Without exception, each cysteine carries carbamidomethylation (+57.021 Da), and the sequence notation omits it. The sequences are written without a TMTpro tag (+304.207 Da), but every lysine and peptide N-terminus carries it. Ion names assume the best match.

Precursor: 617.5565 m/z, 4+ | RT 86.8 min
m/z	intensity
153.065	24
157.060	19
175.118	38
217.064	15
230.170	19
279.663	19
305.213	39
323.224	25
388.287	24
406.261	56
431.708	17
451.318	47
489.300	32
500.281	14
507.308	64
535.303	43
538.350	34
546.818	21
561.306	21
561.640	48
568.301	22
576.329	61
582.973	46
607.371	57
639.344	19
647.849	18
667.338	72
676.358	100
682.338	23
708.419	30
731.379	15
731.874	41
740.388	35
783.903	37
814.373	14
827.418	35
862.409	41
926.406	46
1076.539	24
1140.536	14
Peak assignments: 175.118 is y_1 | 305.213 is cleaved tag | 406.261 is b_1 | 489.300 is y_5^2 | 507.308 is b_2 | 546.818 is y_6^2 | 639.344 is a_3 | 647.849 is y_8^2 | 667.338 is b_3 | 676.358 is y_9^2 | 731.379 is y_10-H2O^2 | 731.874 is y_10-NH3^2 | 740.388 is y_10^2 | 783.903 is y_11^2 | 814.373 is b_4 | 827.418 is y_12^2
Call: TTCM(+15.99)SSQGSDDEQIKR 0.99
Formula: C86[13C]14H169N25[15N]4O38S2; Explained intensity: 47%; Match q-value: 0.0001; From protein: Septin-10 (SEPTIN10, Q9P0V9); Protein positions: 20-35; Organism: Homo sapiens; Neutral mass: 2466.197 Da; Residues whose order the peaks leave open: S9-D10, E12-K15

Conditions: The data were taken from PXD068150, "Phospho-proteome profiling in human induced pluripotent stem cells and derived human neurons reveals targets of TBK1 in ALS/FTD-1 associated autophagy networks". Sample from Homo sapiens. Experimental condition: method: TMTpro 18-plex, Orbitrap HCD MS2. Cleavage enzyme: trypsin. The spectra were recorded with HCD fragmentation.